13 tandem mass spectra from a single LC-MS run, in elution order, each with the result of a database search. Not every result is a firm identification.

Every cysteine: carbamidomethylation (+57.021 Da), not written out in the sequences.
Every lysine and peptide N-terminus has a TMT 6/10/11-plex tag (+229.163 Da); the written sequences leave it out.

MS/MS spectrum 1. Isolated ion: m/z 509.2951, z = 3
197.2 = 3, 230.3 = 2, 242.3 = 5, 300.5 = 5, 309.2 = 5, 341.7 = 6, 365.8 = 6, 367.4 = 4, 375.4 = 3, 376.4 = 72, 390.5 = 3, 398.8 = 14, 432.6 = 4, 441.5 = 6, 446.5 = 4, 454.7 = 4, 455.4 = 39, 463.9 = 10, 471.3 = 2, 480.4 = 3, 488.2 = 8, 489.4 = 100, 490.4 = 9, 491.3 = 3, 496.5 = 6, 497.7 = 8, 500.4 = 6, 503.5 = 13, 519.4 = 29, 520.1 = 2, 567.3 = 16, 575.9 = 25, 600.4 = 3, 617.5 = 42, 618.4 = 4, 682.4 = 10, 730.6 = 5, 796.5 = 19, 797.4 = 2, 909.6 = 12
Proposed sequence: HEAN[Deamidated]NLQLK
Est. probability: 95%
Modifications: deamidation on N4
Mass error: -2.0 ppm
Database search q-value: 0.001
What each peak is:
y2 489.4
y1 376.4
y3 617.5
b6++ 455.4
b7++ 519.4
b8++ 575.9
b5 796.5
b3 567.3
b5++ 398.8
precursor-H2O+++ 503.5
b6 909.6
b4 682.4
y2 M+1 490.4
y4++ 365.8
b4++ 341.7
y4 730.6
y3 M+1 618.4
b6-H2O++ 446.5
b1 367.4
y6++ 480.4
b5 M+1 797.4

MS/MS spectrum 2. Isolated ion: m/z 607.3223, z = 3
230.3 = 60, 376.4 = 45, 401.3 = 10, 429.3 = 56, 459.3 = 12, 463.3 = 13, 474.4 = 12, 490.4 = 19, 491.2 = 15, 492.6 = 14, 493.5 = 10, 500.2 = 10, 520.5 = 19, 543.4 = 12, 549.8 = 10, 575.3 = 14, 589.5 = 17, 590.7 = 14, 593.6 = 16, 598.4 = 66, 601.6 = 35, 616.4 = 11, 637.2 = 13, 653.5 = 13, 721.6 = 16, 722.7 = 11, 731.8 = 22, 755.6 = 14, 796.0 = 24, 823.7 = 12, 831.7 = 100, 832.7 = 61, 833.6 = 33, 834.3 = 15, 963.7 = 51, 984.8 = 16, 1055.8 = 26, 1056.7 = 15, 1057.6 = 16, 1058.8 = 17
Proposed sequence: unknown

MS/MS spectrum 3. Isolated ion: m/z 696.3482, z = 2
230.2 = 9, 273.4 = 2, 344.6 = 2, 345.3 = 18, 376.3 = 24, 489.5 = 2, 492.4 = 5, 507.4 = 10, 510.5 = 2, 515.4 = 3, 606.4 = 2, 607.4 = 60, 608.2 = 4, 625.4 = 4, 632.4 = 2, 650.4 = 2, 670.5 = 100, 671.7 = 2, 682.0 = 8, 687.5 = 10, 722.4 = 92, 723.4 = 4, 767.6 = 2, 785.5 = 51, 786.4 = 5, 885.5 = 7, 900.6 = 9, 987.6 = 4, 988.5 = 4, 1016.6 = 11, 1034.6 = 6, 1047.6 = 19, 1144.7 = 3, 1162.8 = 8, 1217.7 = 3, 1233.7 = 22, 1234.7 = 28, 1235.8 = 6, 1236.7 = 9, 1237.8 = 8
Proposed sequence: N[Deamidated]FDDYMK
Est. probability: 99%
Modifications: deamidation on N1
Mass error: -1.9 ppm
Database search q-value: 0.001
What each peak is:
y3 670.5
b4 722.4
b3 607.4
y4 785.5
y1 376.3
y6 1047.6
b1 345.3
b6 1016.6
y2 507.4
precursor-H2O++ 687.5
y5 900.6
b5 885.5
b2 492.4
y4 M+1 786.4
b4 M+1 723.4
b3 M+1 608.2
y6-H2O++ 515.4
y3 M+1 671.7
y2-H2O 489.5
y4-H2O 767.6

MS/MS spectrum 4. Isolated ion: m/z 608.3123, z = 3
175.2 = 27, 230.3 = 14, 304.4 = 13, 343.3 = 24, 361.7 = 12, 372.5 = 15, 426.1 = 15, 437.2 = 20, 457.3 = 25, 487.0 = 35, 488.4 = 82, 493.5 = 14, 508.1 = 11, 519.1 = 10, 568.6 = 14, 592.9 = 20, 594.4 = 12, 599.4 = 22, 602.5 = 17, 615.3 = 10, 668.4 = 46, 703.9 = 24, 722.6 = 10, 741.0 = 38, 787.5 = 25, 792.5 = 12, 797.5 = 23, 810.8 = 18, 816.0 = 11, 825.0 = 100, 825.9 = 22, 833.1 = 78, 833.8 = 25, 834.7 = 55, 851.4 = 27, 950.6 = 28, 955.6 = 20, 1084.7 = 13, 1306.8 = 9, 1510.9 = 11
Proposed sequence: IGGHGAEYVAEALER, carrying a sodium ion in place of a proton (+21.982 Da) at an undetermined site
Est. probability: 90%
What each peak is:
b14++ 825.0
y4 488.4
b11++ 668.4
y14++ 741.0
y8 950.6
y1 175.2
b3 457.3
y7 787.5
b1 343.3
b12++ 703.9
y5-H2O 599.4
b7++ 437.2
precursor-H2O+++ 602.5
b9++ 568.6
y2 304.4
b6++ 361.7
b4 594.4
b14-H2O++ 816.0
y11++ 615.3
b8++ 519.1

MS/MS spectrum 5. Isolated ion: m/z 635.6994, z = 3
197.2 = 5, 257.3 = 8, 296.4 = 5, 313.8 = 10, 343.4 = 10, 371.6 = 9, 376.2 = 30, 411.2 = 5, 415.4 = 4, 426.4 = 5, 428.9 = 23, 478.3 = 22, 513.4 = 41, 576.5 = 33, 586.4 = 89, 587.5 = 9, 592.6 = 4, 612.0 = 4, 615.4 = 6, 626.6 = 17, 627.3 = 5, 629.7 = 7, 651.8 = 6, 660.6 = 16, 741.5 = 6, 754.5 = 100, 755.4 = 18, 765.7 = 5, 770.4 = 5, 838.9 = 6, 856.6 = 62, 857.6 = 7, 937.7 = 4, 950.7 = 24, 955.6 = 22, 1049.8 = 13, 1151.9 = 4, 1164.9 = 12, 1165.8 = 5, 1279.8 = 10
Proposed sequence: LAGDPAPVVN[Deamidated]DIHK
Est. probability: 99%
Modifications: deamidation on N10
Mass error: -0.5 ppm
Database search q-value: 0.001
What each peak is:
b6 754.5
b4 586.4
y5 856.6
y2 513.4
y8++ 576.5
y1 376.2
b8 950.7
y5++ 428.9
y6++ 478.3
y6 955.6
b6 M+1 755.4
y3 626.6
y10++ 660.6
b9 1049.8
b10 1164.9
b11 1279.8
y3++ 313.8
b1 343.4
y4++ 371.6
b4 M+1 587.5
y2++ 257.3
y5 M+1 857.6
y4 741.5
b13++ 765.7
b10 M+1 1165.8
b7++ 426.4
y6-H2O 937.7
y9++ 612.0
y8 1151.9

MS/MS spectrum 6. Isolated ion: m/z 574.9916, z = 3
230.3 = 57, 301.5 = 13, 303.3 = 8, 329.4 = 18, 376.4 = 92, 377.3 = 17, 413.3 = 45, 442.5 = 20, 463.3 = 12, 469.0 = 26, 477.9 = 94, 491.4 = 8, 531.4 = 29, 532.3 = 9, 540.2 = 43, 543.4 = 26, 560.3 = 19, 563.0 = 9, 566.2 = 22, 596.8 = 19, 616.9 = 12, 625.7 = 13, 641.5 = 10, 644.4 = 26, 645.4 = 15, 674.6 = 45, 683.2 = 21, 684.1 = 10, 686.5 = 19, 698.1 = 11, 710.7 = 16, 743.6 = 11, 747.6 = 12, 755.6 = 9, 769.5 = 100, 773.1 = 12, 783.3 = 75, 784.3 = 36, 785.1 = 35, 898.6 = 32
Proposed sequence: no reliable match

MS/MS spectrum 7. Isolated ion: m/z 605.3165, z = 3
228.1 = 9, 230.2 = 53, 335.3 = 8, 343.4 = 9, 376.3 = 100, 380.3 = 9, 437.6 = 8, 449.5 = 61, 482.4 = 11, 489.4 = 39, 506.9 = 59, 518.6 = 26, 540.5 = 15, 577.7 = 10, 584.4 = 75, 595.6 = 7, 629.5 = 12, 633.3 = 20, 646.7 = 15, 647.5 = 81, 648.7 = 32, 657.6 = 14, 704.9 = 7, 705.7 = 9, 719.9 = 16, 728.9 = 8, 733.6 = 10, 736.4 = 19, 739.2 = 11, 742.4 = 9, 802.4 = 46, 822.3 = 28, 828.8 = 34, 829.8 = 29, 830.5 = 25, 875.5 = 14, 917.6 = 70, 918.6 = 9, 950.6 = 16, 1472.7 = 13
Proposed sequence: ILACDDLDEAAK plus a sodium ion in place of a proton (+21.982 Da), site not determined
Est. probability: 90%
What each peak is:
y1 376.3
y4 647.5
b8++ 584.4
b6 917.6
y6++ 449.5
y7++ 506.9
b5 802.4
y4 M+1 648.7
y3 518.6
y11++ 736.4
b11++ 719.9
y4-H2O 629.5
b1 343.4
b6 M+1 918.6
b4-H2O++ 335.3

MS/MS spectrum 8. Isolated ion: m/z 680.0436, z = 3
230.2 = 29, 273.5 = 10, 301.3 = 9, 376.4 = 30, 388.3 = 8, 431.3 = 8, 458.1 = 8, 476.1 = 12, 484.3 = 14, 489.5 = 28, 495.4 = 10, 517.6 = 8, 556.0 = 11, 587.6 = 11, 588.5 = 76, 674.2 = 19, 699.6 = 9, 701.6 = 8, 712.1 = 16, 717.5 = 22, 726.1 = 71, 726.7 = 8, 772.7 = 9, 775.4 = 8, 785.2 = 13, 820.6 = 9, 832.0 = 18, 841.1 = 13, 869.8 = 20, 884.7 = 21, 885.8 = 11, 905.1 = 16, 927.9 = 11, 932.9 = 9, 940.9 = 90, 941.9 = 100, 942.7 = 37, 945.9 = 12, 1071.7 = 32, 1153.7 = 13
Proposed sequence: ASAELALGENNEVLK + a sodium ion in place of a proton (+21.982 Da) (site open)
Est. probability: 90%
What each peak is:
y3 or b4 588.5
y11++ or b12++ 726.1
y1 376.4
y2 489.5
y4 717.5
y14++ 869.8
precursor-H2O+++ 674.2
b14++ 832.0
y8 1153.7
y6 945.9
a1 273.5
b1 301.3
b6 772.7
y4-H2O 699.6
a3 431.3
b13++ 775.4
b2 388.3
b5 701.6

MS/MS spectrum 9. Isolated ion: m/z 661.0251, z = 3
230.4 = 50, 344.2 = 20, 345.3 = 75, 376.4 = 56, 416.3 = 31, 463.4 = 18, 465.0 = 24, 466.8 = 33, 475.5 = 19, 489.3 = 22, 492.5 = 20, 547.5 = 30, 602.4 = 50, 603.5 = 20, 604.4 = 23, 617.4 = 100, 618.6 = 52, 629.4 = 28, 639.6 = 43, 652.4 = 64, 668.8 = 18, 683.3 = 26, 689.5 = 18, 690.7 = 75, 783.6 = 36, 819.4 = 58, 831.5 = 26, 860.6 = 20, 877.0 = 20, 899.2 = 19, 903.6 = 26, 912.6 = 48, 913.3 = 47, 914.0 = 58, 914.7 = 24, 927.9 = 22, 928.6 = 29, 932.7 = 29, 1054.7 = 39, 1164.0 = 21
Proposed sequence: no peptide assigned

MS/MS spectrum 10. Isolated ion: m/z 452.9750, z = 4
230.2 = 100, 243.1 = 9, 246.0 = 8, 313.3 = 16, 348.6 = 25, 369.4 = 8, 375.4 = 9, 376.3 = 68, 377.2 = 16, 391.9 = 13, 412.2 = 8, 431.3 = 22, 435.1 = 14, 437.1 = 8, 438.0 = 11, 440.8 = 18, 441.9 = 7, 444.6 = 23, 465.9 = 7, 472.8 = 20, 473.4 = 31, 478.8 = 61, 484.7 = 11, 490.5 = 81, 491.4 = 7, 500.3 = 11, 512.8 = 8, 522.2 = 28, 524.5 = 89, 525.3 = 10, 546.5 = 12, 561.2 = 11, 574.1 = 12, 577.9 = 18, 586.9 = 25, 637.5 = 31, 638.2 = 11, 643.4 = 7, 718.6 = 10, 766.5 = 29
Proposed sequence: FM[Oxidation]IELDGTENK with a calcium ion in place of two protons (+37.947 Da); the site is not settled
Est. probability: 90%
What each peak is:
b2 524.5
y2 490.5
y1 376.3
b3 637.5
y2-NH3 473.4
b4 766.5
y8++ 586.9
y8-H2O++ 577.9
y1 M+1 377.2
y2++ 246.0
y2 M+1 491.4
y6++ 465.9
y9++ 643.4

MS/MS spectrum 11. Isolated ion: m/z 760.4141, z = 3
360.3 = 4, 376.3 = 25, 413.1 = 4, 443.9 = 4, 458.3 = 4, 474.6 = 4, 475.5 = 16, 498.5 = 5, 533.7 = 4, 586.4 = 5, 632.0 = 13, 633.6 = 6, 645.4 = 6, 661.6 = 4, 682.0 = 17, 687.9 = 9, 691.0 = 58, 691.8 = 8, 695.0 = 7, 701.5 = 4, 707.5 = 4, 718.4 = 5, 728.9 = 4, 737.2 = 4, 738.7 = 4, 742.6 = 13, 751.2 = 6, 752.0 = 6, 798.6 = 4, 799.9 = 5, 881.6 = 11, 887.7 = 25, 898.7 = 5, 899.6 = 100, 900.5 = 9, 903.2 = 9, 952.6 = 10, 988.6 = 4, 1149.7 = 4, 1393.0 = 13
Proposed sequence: DGPN[Deamidated]ALTPPPTTPEWVK
Est. probability: 80%
What each peak is:
b7 899.6
y10++ 691.0
y5 887.7
y1 376.3
y10-H2O++ 682.0
y2 475.5
b12 1393.0
b7-H2O 881.6
b16++ 952.6
b12-H2O++ 687.9
b7 M+1 900.5
b15++ 903.2
y9-H2O++ 633.6
y3 661.6
b6 798.6
y6 988.6

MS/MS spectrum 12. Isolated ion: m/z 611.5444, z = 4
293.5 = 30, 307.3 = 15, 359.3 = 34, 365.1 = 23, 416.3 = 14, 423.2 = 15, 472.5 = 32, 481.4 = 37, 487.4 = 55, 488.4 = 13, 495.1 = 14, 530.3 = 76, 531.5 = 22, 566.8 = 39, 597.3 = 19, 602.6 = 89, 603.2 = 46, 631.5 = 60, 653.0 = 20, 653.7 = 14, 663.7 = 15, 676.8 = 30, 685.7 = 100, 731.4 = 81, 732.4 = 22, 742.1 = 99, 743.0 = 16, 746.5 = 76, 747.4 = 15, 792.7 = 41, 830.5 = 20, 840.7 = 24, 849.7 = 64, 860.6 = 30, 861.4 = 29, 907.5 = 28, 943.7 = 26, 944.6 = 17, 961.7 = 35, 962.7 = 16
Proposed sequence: WNTDNTLGTEITVEDQLAR with a calcium ion in place of two protons (+37.947 Da) (unlocalised)
Est. probability: 90%
What each peak is:
y12++ 685.7
y13++ 742.1
y5 602.6
y6 731.4
b2 530.3
b4 746.5
y15++ 849.7
b3 631.5
y4 487.4
y14++ 792.7
b6 961.7
y3 359.3
b5 860.6
b6-H2O 943.7
y15-H2O++ 840.7
y6 M+1 732.4
b2 M+1 531.5
y7 830.5
b6 M+1 962.7
b4 M+1 747.4
b1 416.3
y4 M+1 488.4

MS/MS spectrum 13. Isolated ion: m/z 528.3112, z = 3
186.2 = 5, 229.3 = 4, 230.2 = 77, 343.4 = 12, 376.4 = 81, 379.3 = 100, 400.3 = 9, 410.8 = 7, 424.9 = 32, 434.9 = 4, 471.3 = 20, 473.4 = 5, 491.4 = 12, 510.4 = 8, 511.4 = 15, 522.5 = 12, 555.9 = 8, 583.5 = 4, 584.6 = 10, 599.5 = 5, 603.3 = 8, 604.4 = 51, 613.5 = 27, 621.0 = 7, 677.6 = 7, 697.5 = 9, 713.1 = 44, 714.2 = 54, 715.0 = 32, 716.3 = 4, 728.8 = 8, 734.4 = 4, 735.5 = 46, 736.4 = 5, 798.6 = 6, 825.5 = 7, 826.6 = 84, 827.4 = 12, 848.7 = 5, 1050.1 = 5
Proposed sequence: LQLLEPFDK, carrying a sodium ion in place of a proton (+21.982 Da) at an undetermined site
Est. probability: 90%
What each peak is:
y1 376.4
b8++ 604.4
y4 735.5
b5++ 424.9
b2 471.3
y2 491.4
precursor-H2O+++ 522.5
b1 343.4
b3 584.6
b4 697.5
y8++ 621.0
b5 848.7
y4 M+1 736.4
y5-H2O++ 434.9

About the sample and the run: Sample from Mus musculus. Sample details: strain: Diversity Outbred; material: heart; mixed in run: 10 mice of ages 6, 12 and 18 months, both sexes. The digest was prepared with trypsin. Instrument: Orbitrap Fusion (fragmentation by CID). Fragment tolerance: 0.5 m/z.